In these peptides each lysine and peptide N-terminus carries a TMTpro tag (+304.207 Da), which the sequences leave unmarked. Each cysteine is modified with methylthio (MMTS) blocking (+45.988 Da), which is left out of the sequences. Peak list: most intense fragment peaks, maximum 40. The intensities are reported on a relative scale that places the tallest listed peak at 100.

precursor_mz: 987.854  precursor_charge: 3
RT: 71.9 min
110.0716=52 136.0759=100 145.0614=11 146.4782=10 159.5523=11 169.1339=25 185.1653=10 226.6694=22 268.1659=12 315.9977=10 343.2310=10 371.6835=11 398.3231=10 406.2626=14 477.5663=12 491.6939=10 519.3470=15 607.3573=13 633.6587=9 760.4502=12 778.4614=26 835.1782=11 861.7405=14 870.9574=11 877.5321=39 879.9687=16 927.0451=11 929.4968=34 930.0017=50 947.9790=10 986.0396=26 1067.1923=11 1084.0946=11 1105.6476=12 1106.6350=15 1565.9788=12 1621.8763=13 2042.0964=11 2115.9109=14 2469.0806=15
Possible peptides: {"TLTGTVIDSGDGVTHVIPVAEGYVIGS": "high"}
Mods: only the fixed ones
Elemental formula: C125[13C]7H214N30[15N]2O44
Theoretical neutral mass: 2960.5667 Da
Share of listed intensity explained: 61%
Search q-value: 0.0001
Observed mass: 2960.540 Da
Peptide ends: one end was not made by the enzyme
Order not shown by the fragments: T3-T5, I7-D8, S9-T14, P18-V19, A20-S27
Annotated peaks: 110.0716 -> imm. H, 136.0759 -> imm. Y, 145.0614 -> y2-H2O+, 268.1659 -> internal PVA, 406.2626 -> b1+, 519.3470 -> b2+, 760.4502 -> b5-H2O+, 778.4614 -> b5+, 870.9574 -> b15-H2O++, 877.5321 -> b6+, 879.9687 -> b15++, 929.4968 -> b16++, 930.0017 -> b16++ isotope, 986.0396 -> b17++, 1084.0946 -> b19++, 1105.6476 -> b8+, 1621.8763 -> b14+

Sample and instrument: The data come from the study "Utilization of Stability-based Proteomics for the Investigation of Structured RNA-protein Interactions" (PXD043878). Sampled organism(s): Homo sapiens. Recorded for this sample: strain: LNCaP; material: nuclear lysate. The digesting enzyme was trypsin. Instrument = Orbitrap Exploris 480; fragmentation = HCD.